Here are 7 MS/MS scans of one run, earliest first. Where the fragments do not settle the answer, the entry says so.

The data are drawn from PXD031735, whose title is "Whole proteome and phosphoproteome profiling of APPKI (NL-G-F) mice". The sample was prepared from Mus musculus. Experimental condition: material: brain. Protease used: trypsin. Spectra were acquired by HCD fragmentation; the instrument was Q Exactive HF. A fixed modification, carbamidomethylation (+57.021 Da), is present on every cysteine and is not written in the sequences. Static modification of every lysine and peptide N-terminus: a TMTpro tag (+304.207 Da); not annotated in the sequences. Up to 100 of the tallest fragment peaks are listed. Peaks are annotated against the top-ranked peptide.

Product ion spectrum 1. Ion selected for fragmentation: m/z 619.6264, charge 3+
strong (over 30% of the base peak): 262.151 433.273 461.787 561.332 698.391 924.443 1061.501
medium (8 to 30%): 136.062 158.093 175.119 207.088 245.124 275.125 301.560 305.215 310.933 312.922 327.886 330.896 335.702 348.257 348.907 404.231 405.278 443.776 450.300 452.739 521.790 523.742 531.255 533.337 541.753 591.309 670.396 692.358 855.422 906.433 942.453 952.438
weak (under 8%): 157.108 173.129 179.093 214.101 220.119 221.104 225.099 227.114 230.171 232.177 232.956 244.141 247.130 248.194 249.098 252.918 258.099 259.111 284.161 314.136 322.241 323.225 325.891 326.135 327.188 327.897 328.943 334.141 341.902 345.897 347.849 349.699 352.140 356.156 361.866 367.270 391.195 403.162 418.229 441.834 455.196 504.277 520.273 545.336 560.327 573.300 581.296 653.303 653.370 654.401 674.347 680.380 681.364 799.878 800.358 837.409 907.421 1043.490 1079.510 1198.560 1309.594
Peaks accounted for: 175.119: y1; 262.151: y2; 391.195: y3; 504.277: y4; 591.309: y5; 692.358: y6; 855.422: y7; 433.273: b1; 561.332: b2; 698.391: b3; 349.699: b3^2+; 418.229: b4^2+; 157.108: y1-18; 158.093: y1-17; 244.141: y2-18; 245.124: y2-17; 573.300: y5-18; 674.347: y6-18; 837.409: y7-18; 924.443: y8-98; 1061.501: y9-98; 531.255: y9-98^2+; 1198.560: y10-98; 680.380: b3-18; 681.364: b3-17; 452.739: b5-98^2+; 405.278: a1; 533.337: a2; 670.396: a3; 247.130: internal HH-28; 275.125: internal HH; 305.215: cleaved tag
Candidate sequences: {"QQHHS(ph)YTSLESR": "99%"}
PTMs: phosphorylation on S5 | Calculated mass: 1855.8539 Da | Protein's organism: Mus musculus | Residues whose order the peaks leave open: none

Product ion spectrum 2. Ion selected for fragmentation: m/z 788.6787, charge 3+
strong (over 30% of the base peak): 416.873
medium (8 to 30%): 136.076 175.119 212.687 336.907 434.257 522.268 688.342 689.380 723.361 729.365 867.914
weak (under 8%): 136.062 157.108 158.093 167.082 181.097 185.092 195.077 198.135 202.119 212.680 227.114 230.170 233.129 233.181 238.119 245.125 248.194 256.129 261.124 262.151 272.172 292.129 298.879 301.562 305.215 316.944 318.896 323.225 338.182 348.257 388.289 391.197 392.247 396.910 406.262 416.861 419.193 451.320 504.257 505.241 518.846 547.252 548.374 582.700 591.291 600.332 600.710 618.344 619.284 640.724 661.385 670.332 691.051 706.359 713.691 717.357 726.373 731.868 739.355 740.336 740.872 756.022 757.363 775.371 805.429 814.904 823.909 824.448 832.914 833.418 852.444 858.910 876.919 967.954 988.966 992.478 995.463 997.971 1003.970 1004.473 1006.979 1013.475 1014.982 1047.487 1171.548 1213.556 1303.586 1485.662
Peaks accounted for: 175.119: y1; 262.151: y2; 522.268: y4; 434.257: b1; 618.344: b3; 689.380: b4; 852.444: b5; 706.359: b10^2+; 157.108: y1-18; 158.093: y1-17; 245.125: y2-17; 504.257: y4-18; 505.241: y4-17; 591.291: y5-98; 688.342: y6-98; 600.332: b3-18; 740.872: b11-98^2+; 406.262: a1; 661.385: a4; 824.448: a5; 756.022: parent-98^3+; 238.119: internal PSA-18; 256.129: internal PSA; 419.193: internal PSAY; 547.252: internal PSAYQ; 136.076: Y immonium; 305.215: cleaved tag
Candidate sequences: {"EPSAYQSSTRS(ph)PS(ph)PYSR": "65%", "EPSAYQSS(ph)TRSPS(ph)PYSR": "10%", "EPSAYQS(ph)STRSPS(ph)PYSR": "10%", "EPSAYQSST(ph)RSPS(ph)PYSR": "10%"}
The site of the modification is ambiguous.
Protein's organism: Mus musculus

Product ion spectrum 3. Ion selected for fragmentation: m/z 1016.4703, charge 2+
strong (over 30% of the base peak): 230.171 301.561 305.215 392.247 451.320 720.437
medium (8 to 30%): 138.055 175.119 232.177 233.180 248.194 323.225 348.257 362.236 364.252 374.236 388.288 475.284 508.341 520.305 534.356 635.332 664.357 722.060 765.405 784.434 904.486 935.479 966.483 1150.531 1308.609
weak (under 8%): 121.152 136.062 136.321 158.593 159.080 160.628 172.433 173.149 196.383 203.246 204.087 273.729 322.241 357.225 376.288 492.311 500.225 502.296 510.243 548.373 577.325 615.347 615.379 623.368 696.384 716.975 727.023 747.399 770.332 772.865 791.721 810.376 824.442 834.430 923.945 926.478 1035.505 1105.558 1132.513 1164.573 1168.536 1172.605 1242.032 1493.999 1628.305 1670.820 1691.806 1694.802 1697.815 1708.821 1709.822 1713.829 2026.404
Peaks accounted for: 451.320: y1; 784.434: y3; 392.247: b1; 520.305: b2; 577.325: b3; 664.357: b4; 765.405: b5; 966.483: b7; 534.356: y2-64; 720.437: y3-64; 502.296: b2-18; 747.399: b5-18; 834.430: b6-18; 1035.505: b8-98; 1150.531: b9-98; 364.252: a1; 492.311: a2; 305.215: cleaved tag
Candidate sequences: {"SQGSTSNS(ph)DWM(ox)K": "90%", "SQGSTS(ph)NSDWM(ox)K": "5%"}
The site of the modification is ambiguous.
PTMs: phosphorylation on S8 and oxidation on M11 | Calculated mass: 2030.9266 Da | Protein's organism: Mus musculus | Residues whose order the peaks leave open: S6-N7, S8-D9, W10-M11

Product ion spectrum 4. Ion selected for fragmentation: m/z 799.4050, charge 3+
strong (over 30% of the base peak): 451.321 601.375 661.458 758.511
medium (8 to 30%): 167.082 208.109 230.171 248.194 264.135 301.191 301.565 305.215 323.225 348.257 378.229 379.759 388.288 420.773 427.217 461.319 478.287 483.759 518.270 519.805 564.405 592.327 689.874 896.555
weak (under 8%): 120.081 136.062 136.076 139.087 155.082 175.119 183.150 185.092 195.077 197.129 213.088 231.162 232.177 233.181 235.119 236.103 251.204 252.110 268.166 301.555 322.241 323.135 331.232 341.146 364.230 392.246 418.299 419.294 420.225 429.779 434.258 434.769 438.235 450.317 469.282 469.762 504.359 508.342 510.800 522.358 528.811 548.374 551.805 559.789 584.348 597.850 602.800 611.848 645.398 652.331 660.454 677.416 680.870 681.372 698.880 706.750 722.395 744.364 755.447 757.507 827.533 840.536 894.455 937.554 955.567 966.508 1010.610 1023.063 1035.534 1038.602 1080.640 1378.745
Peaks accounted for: 451.321: y1; 564.405: y2; 661.458: y3; 331.232: y3^2+; 758.511: y4; 379.759: y4^2+; 461.319: b1; 231.162: b1^2+; 427.217: b5^2+; 966.508: b6; 483.759: b6^2+; 827.533: y5-98; 601.375: b3-98; 301.191: b3-98^2+; 755.447: b5-98; 378.229: b5-98^2+; 434.769: b6-98^2+; 955.567: b7-98; 1035.534: b7-18; 478.287: b7-98^2+; 518.270: b7-18^2+; 551.805: b8-98^2+; 504.359: a2; 155.082: internal PG; 167.082: internal PS-18; 185.092: internal PS; 268.166: internal PGL; 305.215: cleaved tag
Candidate sequences: {"RAS(ph)PGLSM(ox)PSSS(ph)PPIK": "80%", "RAS(ph)PGLSM(ox)PSS(ph)SPPIK": "10%", "RAS(ph)PGLSM(ox)PS(ph)SSPPIK": "10%"}
The site of the modification is ambiguous.
Protein's organism: Mus musculus

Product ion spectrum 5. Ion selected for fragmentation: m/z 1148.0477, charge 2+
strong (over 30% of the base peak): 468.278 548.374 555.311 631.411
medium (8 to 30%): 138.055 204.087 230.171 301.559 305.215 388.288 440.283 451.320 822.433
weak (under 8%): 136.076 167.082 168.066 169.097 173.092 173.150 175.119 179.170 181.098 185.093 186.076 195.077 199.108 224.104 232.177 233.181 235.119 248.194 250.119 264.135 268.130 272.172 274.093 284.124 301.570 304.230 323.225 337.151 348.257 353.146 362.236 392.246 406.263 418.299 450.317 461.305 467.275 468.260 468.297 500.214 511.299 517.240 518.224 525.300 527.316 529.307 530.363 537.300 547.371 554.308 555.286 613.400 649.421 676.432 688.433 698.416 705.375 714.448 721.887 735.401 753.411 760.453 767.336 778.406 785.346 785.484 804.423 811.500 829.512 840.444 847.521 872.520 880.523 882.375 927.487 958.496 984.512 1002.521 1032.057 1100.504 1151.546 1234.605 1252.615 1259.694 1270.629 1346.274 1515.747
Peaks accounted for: 451.320: y1; 548.374: y2; 927.487: y5; 468.278: b1; 555.311: b2; 753.411: b4; 840.444: b5; 530.363: y2-18; 631.411: y3-98; 829.512: y5-98; 537.300: b2-18; 735.401: b4-18; 822.433: b5-18; 1270.629: b9-98; 440.283: a1; 527.316: a2; 167.082: internal SP-18; 181.098: internal PT-18; 185.093: internal SP; 199.108: internal PT; 136.076: Y immonium; 305.215: cleaved tag
Candidate sequences: {"YSPTSPTYS(ph)PTT(ph)PK": "50%", "YSPTSPTYS(ph)PT(ph)TPK": "15%", "YSPTSPT(ph)YSPTT(ph)PK": "10%", "YSPTS(ph)PTYSPTT(ph)PK": "10%"}
The site of the modification is ambiguous.
Protein's organism: Mus musculus

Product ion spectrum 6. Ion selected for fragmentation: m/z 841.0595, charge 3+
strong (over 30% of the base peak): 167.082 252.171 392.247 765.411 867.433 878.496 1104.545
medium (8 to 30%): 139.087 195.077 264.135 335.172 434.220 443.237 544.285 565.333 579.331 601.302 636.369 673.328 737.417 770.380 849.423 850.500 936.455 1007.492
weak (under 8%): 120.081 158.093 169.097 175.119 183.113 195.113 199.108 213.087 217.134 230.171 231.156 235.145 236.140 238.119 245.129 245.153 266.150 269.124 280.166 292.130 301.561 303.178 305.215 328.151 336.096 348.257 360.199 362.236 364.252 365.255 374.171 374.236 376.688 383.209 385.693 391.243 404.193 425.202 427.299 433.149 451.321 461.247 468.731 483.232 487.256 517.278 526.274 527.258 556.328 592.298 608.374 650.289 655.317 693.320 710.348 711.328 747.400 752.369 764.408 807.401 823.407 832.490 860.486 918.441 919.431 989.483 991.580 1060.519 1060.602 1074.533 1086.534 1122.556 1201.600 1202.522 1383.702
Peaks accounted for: 175.119: y1; 303.178: y2; 360.199: y3; 461.247: y4; 392.247: b1; 636.369: b3; 765.411: b4; 878.496: b5; 991.580: b6; 158.093: y1-17; 443.237: y4-18; 544.285: y5-64; 673.328: y6-64; 770.380: y7-64; 867.433: y8-64; 1202.522: y11-64; 747.400: b4-18; 860.486: b5-18; 1060.602: b7-98; 364.252: a1; 608.374: a3; 737.417: a4; 850.500: a5; 266.150: internal PPA; 336.096: internal PAS(ph); 374.171: internal PFE; 433.149: internal S(ph)PPA; 487.256: internal PFEI; 120.081: F immonium; 305.215: cleaved tag
Candidate sequences: {"SPFEIIS(ph)PPAS(ph)PPEM(ox)TGQR": "85%"}
PTMs: phosphorylation on S7, phosphorylation on S11 and oxidation on M15 | Calculated mass: 2520.1333 Da | Protein's organism: Mus musculus | Residues whose order the peaks leave open: P2-F3, S7-M15

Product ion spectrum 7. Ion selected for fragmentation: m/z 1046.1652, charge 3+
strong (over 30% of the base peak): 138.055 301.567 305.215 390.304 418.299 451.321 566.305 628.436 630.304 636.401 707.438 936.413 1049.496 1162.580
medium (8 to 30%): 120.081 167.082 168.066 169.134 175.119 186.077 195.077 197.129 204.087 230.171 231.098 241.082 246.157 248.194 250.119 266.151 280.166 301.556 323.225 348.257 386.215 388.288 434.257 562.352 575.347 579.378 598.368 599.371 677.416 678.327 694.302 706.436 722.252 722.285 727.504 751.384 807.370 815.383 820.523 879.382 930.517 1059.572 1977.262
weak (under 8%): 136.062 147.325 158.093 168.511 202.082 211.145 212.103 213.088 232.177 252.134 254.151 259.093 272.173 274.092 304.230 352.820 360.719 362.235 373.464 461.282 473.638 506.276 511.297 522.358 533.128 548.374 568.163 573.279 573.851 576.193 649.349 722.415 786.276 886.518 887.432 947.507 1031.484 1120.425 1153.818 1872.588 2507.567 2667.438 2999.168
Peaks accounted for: 451.321: y1; 579.378: y2; 636.401: y3; 707.438: y4; 820.523: y5; 434.257: b1; 678.327: b3; 807.370: b4; 936.413: b5; 1049.496: b6; 1162.580: b7; 562.352: y2-17; 1031.484: b6-18; 305.215: cleaved tag
Candidate sequences: {"EEDEELLGNNDSDET(ph)ELLAGQK": "65%", "EEDEELLGNNDS(ph)DETELLAGQK": "35%"}
The site of the modification is ambiguous.
Protein's organism: Mus musculus